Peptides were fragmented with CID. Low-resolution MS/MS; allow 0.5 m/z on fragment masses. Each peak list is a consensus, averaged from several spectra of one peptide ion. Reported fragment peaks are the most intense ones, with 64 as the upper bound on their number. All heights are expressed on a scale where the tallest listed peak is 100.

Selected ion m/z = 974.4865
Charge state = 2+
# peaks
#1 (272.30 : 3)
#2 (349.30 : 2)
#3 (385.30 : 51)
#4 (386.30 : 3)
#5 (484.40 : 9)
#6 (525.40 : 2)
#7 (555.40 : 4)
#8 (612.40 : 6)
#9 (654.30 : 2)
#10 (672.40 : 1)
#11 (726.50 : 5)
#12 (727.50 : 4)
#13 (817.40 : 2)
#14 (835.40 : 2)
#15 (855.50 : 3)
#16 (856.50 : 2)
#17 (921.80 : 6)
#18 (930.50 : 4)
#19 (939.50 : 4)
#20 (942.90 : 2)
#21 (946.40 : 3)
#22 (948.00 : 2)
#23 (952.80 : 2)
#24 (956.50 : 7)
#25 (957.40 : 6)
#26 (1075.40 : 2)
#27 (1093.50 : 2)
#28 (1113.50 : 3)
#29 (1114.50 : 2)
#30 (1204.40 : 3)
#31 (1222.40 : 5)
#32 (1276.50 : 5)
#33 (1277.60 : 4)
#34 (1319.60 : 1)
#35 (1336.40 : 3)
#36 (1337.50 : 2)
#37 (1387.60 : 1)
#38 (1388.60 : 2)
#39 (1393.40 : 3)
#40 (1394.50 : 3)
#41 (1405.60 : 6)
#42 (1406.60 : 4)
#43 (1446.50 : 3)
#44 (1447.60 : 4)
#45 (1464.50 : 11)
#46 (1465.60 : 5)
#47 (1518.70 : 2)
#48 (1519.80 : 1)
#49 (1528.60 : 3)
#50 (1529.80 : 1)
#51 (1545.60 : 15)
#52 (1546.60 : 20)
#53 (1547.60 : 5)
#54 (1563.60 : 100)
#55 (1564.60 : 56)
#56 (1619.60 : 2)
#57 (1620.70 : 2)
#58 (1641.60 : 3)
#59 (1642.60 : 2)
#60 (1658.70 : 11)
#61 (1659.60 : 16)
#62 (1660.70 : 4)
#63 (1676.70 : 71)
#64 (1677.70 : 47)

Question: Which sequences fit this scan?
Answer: TQVTIEYEEENGAVIPR
Estimated confidence: 99%

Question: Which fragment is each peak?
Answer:
- y2, 272.30
- y3, 385.30
- y3 iso1, 386.30
- y4, 484.40
- y5, 555.40
- y6, 612.40
- b6-18, 654.30
- y7, 726.50
- b7-18, 817.40
- b7, 835.40
- y8, 855.50
- y8 iso1, 856.50
- b8-18, 946.40
- b9-18, 1075.40
- b9, 1093.50
- y10, 1113.50
- y10 iso1, 1114.50
- b10-18, 1204.40
- b10, 1222.40
- y11, 1276.50
- y11 iso1, 1277.60
- b11, 1336.40
- b11 iso1, 1337.50
- y12-18, 1387.60
- b12, 1393.40
- b12 iso1, 1394.50
- y12, 1405.60
- y12 iso1, 1406.60
- b13-18, 1446.50
- b13-17, 1447.60
- b13, 1464.50
- b13 iso1, 1465.60
- b14-18, 1545.60
- b14-17, 1546.60
- b14-17 iso1, 1547.60
- b14, 1563.60
- b14 iso1, 1564.60
- y14, 1619.60
- y14 iso1, 1620.70
- b15-18, 1658.70
- b15-17, 1659.60
- b15-17 iso1, 1660.70
- b15, 1676.70
- b15 iso1, 1677.70

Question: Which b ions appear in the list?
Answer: b7, b9, b10, b11, b12, b13, b14 and b15.